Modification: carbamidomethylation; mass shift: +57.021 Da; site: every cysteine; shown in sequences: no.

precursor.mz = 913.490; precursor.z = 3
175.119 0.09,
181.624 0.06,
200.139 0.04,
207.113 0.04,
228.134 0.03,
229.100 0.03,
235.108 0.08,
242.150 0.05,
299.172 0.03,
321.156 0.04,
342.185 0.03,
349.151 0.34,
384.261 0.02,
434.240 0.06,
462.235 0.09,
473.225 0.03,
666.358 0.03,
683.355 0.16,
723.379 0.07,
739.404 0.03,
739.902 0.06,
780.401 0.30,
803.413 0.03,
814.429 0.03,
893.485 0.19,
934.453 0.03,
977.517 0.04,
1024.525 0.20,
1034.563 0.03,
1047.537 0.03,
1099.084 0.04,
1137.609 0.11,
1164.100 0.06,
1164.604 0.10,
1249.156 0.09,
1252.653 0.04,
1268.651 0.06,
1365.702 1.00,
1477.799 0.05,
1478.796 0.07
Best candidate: LQGIMELFESIPKPEPITDVSAPAR (0.90)
Modified residues: none
Share of listed intensity explained: 16%
Measured neutral mass: 2737.448 Da
Assigned peaks:
ion	m/z
y21 2+ 13C	1164.604
y23 2+	1249.156
y1	175.119
y14 13C	1478.796
y21 2+	1164.100
b2	242.150
y14	1477.799
y12	1252.653
y18 2+	977.517
y14 2+	739.404
b3	299.172
Probably mixed in: SFNLPMLMLGGGGYTIR (2+, m/z 913.97): b2 235.108, b3 349.151, b4 462.235, y6 666.358, y7 723.379, y8 780.401, b7 803.413, y9 893.485, b8 934.453, y10 1024.525, b9 1047.537, y11 1137.609, y12 1268.651, y13 1365.702

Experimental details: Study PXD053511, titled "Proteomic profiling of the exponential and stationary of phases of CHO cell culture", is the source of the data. Sample from Cricetulus griseus. Conditions of this sample: strain: CHO-K1GS (non-antibody producing); material: cell pellet; medium: CD FortiCHO with 4 mM L-glutamine; treatment: cycloheximide before harvest; dose: 100 µg/ml for 5 min; time: 96 h (exponential phase). Cleavage enzyme: trypsin. How were the spectra acquired? On Orbitrap Eclipse, using HCD.